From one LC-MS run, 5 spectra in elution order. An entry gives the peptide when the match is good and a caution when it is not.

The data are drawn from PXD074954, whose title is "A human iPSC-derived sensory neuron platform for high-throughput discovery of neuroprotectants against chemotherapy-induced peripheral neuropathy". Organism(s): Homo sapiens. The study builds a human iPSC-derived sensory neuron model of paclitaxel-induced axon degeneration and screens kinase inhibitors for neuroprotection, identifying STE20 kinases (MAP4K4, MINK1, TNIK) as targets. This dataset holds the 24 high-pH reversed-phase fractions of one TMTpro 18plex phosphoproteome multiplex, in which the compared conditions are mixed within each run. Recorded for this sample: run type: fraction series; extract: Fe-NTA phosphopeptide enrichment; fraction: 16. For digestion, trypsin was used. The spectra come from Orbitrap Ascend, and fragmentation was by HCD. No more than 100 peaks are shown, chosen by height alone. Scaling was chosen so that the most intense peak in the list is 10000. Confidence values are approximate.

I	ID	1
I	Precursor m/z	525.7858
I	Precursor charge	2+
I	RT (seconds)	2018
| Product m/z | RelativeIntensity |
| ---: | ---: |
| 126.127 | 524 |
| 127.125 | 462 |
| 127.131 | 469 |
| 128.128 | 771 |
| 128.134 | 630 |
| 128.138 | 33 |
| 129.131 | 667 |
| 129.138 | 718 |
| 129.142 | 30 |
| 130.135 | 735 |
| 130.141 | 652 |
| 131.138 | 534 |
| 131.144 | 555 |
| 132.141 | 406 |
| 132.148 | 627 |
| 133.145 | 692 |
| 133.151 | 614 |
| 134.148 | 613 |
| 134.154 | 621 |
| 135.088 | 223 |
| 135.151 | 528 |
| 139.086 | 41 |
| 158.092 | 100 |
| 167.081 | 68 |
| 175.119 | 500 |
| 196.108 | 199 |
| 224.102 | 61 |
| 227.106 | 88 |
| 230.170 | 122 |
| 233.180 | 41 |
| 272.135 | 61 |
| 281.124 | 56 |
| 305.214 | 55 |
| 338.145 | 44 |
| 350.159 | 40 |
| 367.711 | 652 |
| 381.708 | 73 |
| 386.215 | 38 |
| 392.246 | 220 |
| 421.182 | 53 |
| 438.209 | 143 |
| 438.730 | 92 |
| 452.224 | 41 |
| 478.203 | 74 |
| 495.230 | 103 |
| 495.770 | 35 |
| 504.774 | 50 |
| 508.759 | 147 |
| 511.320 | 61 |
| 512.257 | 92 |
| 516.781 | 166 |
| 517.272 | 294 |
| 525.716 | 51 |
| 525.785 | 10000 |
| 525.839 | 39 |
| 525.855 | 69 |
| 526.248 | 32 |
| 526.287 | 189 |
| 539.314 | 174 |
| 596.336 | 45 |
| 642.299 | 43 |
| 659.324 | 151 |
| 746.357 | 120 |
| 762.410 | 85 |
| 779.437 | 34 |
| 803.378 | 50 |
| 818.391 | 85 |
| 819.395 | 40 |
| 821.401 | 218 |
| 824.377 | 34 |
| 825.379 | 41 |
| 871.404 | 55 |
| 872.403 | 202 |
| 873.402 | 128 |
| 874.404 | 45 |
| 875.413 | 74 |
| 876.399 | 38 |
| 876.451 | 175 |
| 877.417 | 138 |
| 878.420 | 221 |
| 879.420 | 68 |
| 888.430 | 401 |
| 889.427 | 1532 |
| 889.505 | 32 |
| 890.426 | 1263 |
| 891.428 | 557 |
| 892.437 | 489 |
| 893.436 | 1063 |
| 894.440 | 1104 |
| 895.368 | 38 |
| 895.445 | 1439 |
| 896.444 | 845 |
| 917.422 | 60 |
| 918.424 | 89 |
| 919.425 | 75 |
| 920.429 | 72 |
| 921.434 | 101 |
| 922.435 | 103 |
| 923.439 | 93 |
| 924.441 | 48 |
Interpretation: [+304.2071]-SFGS[-18.0106]PNR, 0.90
Protein's organism: Homo sapiens | Order not shown by the fragments: none
Fragment assignments: 126.127 is tag reporter | 127.125 is tag reporter | 127.131 is tag reporter | 128.128 is tag reporter | 128.134 is tag reporter | 128.138 is tag reporter | 129.131 is tag reporter | 129.138 is tag reporter | 129.142 is tag reporter | 130.135 is tag reporter | 130.141 is tag reporter | 131.138 is tag reporter | 131.144 is tag reporter | 132.141 is tag reporter | 132.148 is tag reporter | 133.145 is tag reporter | 133.151 is tag reporter | 134.148 is tag reporter | 134.154 is tag reporter | 135.151 is tag reporter | 158.092 is y1-17 | 175.119 is y1 | 224.102 is GS[-18.0106]P internal | 272.135 is y2-17 | 281.124 is S[-18.0106]PN internal | 305.214 is tag ion | 338.145 is GS[-18.0106]PN internal | 386.215 is y3 | 392.246 is b1 | 438.209 is y4-17 | 495.230 is y5-17 | 511.320 is a2 | 512.257 is y5 | 516.781 is precursor-18(2+) | 517.272 is precursor-17(2+) | 525.785 is precursor(2+) | 539.314 is b2 | 596.336 is b3 | 642.299 is y6-17 | 659.324 is y6 | 762.410 is b5 | 876.451 is b6

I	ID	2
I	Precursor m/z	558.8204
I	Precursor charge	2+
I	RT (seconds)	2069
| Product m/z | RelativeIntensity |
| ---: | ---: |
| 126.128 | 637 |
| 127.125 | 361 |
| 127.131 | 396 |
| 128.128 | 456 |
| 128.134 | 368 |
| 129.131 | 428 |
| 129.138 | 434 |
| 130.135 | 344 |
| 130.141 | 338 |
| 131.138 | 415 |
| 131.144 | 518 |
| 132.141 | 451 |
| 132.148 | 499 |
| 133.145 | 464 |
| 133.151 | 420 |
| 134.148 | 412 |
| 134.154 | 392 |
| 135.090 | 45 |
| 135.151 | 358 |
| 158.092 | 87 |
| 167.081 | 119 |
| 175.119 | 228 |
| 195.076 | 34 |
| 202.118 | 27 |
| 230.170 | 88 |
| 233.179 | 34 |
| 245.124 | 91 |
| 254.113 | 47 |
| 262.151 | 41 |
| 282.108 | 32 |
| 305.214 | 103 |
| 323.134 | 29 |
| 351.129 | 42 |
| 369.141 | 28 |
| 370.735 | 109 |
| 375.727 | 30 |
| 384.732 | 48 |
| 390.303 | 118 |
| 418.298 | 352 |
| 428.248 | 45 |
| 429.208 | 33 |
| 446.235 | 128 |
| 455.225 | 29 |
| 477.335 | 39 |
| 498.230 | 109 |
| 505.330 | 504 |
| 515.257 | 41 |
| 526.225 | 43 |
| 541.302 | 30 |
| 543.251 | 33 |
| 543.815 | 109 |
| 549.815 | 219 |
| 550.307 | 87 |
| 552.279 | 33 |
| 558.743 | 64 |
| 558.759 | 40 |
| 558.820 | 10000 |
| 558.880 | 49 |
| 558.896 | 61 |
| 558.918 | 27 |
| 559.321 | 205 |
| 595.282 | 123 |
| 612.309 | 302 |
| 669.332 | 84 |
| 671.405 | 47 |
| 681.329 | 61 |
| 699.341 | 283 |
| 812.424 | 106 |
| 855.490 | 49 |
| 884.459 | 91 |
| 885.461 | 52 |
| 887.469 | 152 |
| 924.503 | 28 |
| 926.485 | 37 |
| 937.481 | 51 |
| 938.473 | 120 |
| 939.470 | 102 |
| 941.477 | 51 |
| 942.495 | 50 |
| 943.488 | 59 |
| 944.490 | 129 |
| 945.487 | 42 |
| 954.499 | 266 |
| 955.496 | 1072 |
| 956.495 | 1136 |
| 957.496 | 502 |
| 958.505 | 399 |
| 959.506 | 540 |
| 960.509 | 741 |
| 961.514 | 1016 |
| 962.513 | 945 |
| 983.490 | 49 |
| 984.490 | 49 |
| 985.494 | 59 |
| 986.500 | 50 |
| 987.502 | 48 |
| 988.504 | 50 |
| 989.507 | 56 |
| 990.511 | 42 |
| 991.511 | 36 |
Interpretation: [+304.2071]-LSPS[-18.0106]PSSR, 0.90
Order not shown by the fragments: P5-S6
Fragment assignments: 126.128 is tag reporter | 127.125 is tag reporter | 127.131 is tag reporter | 128.128 is tag reporter | 128.134 is tag reporter | 129.131 is tag reporter | 129.138 is tag reporter | 130.135 is tag reporter | 130.141 is tag reporter | 131.138 is tag reporter | 131.144 is tag reporter | 132.141 is tag reporter | 132.148 is tag reporter | 133.145 is tag reporter | 133.151 is tag reporter | 134.148 is tag reporter | 134.154 is tag reporter | 135.151 is tag reporter | 158.092 is y1-17 | 175.119 is y1 | 245.124 is y2-17 | 254.113 is SPS[-18.0106] internal | 262.151 is y2 | 305.214 is tag ion | 390.303 is a1 | 418.298 is b1 | 429.208 is y4-17 | 446.235 is y4 | 477.335 is a2 | 498.230 is y5-17 | 505.330 is b2 | 515.257 is y5 | 549.815 is precursor-18(2+) | 550.307 is precursor-17(2+) | 558.820 is precursor(2+) | 595.282 is y6-17 | 612.309 is y6 | 671.405 is b4 | 681.329 is y7-18 | 699.341 is y7 | 855.490 is b6 | 924.503 is b7-18

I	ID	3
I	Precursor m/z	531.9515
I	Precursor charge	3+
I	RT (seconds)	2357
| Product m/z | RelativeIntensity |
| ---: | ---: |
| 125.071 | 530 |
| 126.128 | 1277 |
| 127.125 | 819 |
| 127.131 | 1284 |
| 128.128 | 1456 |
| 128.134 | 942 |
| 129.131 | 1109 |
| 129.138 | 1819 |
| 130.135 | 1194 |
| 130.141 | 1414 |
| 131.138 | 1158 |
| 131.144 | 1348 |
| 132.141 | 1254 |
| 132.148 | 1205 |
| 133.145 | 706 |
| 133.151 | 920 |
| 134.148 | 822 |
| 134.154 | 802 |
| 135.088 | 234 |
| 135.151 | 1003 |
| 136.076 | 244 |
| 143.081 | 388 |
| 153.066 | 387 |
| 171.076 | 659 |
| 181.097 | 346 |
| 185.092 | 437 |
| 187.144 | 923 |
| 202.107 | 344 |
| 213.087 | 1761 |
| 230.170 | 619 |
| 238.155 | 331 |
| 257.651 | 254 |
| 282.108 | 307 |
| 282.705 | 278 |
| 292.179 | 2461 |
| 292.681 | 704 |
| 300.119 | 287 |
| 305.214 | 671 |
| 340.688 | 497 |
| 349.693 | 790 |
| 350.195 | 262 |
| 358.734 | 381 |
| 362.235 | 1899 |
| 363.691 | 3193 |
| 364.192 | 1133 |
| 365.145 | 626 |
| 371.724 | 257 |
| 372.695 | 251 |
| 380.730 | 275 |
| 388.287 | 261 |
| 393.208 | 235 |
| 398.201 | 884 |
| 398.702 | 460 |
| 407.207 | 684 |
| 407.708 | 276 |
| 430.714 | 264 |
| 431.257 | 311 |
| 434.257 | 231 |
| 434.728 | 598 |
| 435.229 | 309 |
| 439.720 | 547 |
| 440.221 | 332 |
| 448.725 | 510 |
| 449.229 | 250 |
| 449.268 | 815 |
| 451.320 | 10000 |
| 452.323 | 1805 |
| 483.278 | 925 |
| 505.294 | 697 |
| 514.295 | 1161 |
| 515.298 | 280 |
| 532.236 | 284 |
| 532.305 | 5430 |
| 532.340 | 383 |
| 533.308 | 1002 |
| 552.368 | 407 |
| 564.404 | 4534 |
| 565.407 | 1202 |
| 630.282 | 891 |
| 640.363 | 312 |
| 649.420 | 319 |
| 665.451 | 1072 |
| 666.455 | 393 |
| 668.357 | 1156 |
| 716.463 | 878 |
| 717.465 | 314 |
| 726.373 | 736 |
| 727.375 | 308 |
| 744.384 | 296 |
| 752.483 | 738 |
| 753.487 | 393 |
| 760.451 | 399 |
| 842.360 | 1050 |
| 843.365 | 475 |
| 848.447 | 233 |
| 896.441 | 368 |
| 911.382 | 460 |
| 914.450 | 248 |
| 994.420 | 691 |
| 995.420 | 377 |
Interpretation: [+304.2071]-GST[+79.9663]PDSTLK[+304.2071], 0.98
Protein's organism: Homo sapiens | Order not shown by the fragments: none
Fragment assignments: 126.128 is tag reporter | 127.125 is tag reporter | 127.131 is tag reporter | 128.128 is tag reporter | 128.134 is tag reporter | 129.131 is tag reporter | 129.138 is tag reporter | 130.135 is tag reporter | 130.141 is tag reporter | 131.138 is tag reporter | 131.144 is tag reporter | 132.141 is tag reporter | 132.148 is tag reporter | 133.145 is tag reporter | 133.151 is tag reporter | 134.148 is tag reporter | 134.154 is tag reporter | 135.151 is tag reporter | 282.108 is PDS-18 internal | 282.705 is y2(2+) | 300.119 is PDS internal | 305.214 is tag ion | 362.235 is b1 | 431.257 is b2-18 | 434.257 is y5(2+) | 449.268 is b2 | 451.320 is y1 | 452.323 is y1 iso1 | 564.404 is y2 | 565.407 is y2 iso1 | 630.282 is b3 | 665.451 is y3 | 666.455 is y3 iso1 | 744.384 is b5-98 | 752.483 is y4 | 753.487 is y4 iso1 | 842.360 is b5 | 843.365 is b5 iso1 | 911.382 is b6-18

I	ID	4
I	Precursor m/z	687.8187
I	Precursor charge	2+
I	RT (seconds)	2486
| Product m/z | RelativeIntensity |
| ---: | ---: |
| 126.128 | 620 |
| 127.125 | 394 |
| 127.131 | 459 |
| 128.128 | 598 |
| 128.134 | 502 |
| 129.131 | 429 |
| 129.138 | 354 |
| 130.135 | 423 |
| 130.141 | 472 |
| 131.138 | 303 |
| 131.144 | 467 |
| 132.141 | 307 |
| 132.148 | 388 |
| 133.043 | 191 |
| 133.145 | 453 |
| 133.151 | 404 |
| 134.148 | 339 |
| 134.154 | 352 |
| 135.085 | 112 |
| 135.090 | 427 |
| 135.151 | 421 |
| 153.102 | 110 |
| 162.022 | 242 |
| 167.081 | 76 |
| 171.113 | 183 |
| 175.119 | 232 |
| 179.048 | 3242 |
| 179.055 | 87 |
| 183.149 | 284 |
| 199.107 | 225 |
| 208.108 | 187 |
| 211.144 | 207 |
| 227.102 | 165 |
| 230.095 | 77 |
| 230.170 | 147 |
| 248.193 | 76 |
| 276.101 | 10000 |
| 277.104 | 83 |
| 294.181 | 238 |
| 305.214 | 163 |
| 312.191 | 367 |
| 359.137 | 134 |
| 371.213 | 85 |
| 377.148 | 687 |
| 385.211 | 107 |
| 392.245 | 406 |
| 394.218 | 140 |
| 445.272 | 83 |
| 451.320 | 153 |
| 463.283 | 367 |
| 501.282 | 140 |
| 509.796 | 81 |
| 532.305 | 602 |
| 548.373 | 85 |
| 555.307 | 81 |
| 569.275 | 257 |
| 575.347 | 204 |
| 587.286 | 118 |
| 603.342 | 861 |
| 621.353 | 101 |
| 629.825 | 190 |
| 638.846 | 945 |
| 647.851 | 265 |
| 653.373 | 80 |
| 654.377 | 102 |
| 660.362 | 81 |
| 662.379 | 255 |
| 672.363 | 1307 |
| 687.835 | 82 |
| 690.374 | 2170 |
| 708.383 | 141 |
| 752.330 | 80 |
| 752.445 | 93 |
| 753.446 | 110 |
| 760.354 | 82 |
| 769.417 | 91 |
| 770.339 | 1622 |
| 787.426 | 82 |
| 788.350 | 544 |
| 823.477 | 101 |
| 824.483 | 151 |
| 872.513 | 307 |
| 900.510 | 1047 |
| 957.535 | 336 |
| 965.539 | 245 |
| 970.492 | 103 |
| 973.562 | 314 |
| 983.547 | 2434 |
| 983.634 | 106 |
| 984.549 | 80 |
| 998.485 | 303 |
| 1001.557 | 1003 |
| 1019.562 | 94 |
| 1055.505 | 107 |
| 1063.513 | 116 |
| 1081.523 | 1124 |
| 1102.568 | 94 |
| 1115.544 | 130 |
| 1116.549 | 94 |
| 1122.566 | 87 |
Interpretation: [+304.2071]-SASAS[+79.9663]PLTPC[+57.0215], 0.65; alternatively [+304.2071]-SAS[+79.9663]ASPLTPC[+57.0215], 0.30
Protein's organism: Homo sapiens
Fragment assignments, taking the likeliest candidate: 126.128 is tag reporter | 127.125 is tag reporter | 127.131 is tag reporter | 128.128 is tag reporter | 128.134 is tag reporter | 129.131 is tag reporter | 129.138 is tag reporter | 130.135 is tag reporter | 130.141 is tag reporter | 131.138 is tag reporter | 131.144 is tag reporter | 132.141 is tag reporter | 132.148 is tag reporter | 133.043 is Imm-C(cam) | 133.145 is tag reporter | 133.151 is tag reporter | 134.148 is tag reporter | 134.154 is tag reporter | 135.151 is tag reporter | 171.113 is TP-28 internal | 179.048 is y1 | 183.149 is PL-28 internal | 199.107 is TP internal | 211.144 is PL internal | 276.101 is y2 | 277.104 is y2 iso1 | 294.181 is PLT-18 internal | 305.214 is tag ion | 312.191 is PLT internal | 359.137 is y3-18 | 377.148 is y3 | 392.245 is b1 | 445.272 is b2-18 | 463.283 is b2 | 532.305 is b3-18 | 569.275 is y5-18 | 587.286 is y5 | 603.342 is b4-18 | 621.353 is b4 | 690.374 is b5-98 | 760.354 is a5 | 770.339 is b5-18 | 787.426 is b6-98 | 788.350 is b5 | 900.510 is b7-98 | 970.492 is a7 | 998.485 is b7 | 1001.557 is b8-98 | 1081.523 is b8-18

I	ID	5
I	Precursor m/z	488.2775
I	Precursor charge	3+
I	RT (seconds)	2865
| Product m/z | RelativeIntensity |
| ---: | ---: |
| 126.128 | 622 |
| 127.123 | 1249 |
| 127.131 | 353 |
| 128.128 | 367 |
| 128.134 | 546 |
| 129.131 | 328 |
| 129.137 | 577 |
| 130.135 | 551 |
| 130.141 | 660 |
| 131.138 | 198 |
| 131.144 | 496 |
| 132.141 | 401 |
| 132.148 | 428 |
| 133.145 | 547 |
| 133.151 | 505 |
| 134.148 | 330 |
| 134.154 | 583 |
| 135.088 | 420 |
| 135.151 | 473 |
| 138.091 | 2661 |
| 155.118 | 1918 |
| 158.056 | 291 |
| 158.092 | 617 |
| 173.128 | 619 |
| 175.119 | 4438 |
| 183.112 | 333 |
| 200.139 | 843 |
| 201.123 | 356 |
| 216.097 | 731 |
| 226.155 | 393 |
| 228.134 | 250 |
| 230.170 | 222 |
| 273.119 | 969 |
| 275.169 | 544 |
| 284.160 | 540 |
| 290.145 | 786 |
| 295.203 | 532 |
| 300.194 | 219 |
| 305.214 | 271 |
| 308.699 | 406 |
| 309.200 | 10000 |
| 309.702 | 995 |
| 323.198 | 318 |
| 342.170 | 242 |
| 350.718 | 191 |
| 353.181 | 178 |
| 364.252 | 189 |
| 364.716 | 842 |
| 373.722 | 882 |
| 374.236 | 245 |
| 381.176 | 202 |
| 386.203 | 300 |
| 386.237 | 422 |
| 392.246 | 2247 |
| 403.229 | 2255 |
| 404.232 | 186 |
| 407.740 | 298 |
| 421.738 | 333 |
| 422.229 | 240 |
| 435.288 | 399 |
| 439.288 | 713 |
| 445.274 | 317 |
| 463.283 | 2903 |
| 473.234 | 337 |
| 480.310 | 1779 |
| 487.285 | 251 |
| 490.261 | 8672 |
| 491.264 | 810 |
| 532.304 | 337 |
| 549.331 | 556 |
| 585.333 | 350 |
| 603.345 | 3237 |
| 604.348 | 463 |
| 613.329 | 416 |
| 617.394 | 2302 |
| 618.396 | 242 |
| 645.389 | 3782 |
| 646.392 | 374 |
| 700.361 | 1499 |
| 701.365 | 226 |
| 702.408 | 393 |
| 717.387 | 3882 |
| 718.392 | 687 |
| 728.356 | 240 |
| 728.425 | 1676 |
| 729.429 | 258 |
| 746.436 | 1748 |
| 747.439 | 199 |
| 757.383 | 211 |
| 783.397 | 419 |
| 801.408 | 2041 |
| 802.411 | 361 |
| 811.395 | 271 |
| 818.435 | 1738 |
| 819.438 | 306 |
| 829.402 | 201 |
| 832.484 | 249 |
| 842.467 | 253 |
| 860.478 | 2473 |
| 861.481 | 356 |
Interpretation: [+304.2071]-SAS[-18.0106]ITNLSLDR, 0.90
Protein's organism: Homo sapiens | Order not shown by the fragments: none
Fragment assignments: 126.128 is tag reporter | 127.123 is tag reporter | 127.131 is tag reporter | 128.128 is tag reporter | 128.134 is tag reporter | 129.131 is tag reporter | 129.137 is tag reporter | 130.135 is tag reporter | 130.141 is tag reporter | 131.138 is tag reporter | 131.144 is tag reporter | 132.141 is tag reporter | 132.148 is tag reporter | 133.145 is tag reporter | 133.151 is tag reporter | 134.148 is tag reporter | 134.154 is tag reporter | 135.151 is tag reporter | 155.118 is S[-18.0106]I-28 internal | 158.092 is y1-17 | 173.128 is LS-28 internal | 175.119 is y1 | 183.112 is S[-18.0106]I internal | 200.139 is NL-28 internal | 201.123 is LS internal | 216.097 is TN internal | 228.134 is NL internal | 273.119 is y2-17 | 284.160 is S[-18.0106]IT internal | 290.145 is y2 | 305.214 is tag ion | 364.252 is a1 | 386.203 is y3-17 | 392.246 is b1 | 403.229 is y3 | 404.232 is y3 iso1 | 435.288 is a2 | 445.274 is b2-18 | 463.283 is b2 | 473.234 is y4-17 | 490.261 is y4 | 491.264 is y4 iso1 | 532.304 is b3 | 585.333 is y5-18 | 603.345 is y5 | 604.348 is y5 iso1 | 617.394 is a4 | 618.396 is a4 iso1 | 645.389 is b4 | 646.392 is b4 iso1 | 700.361 is y6-17 | 701.365 is y6-17 iso1 | 717.387 is y6 | 718.392 is y6 iso1 | 728.425 is b5-18 | 729.429 is b5-18 iso1 | 746.436 is b5 | 747.439 is b5 iso1 | 801.408 is y7-17 | 802.411 is y7-17 iso1 | 818.435 is y7 | 819.438 is y7 iso1 | 832.484 is a6 | 842.467 is b6-18 | 860.478 is b6 | 861.481 is b6 iso1